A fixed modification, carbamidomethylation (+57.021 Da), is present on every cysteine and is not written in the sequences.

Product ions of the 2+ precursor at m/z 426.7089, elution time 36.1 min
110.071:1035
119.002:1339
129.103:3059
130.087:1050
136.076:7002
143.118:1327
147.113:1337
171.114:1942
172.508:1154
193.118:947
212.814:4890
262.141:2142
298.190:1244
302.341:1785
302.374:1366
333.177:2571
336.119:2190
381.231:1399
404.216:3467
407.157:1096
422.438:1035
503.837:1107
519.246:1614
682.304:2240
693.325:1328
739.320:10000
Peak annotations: 147.113 [y1]; 262.141 [y2]; 333.177 [y3]; 404.216 [y4]; 519.246 [y5]; 682.304 [y6]; 739.320 [y7]; 171.114 [b2]; 129.103 [y1-H2O]; 130.087 [y1-NH3]; 143.118 [a2]; 336.119 [int GYD]; 407.157 [int GYDA]; 136.076 [imm(Y)]
Proposed peptide: IGYDAAS[Formyl]K (confidence 90%)
Modified residues: formylation on S7
Formula: C37H57N9O14
Calculated mass: 851.4025 Da
Precursor error: +0.9 ppm
Share of listed intensity explained: 69%
Cleavages seen: 7 of 7
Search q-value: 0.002
Taxon: Saccharomyces cerevisiae
Residues whose order the peaks leave open: none

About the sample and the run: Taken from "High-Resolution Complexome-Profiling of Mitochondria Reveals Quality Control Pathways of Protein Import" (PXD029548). Organism of origin: Saccharomyces cerevisiae. Recorded for this sample: material: isolated mitochondria; extract: digitonin-solubilised protein complexes, blue native gel slice; fraction: gel slice 113. For digestion, trypsin was used. Which instrument? Orbitrap Exploris 480.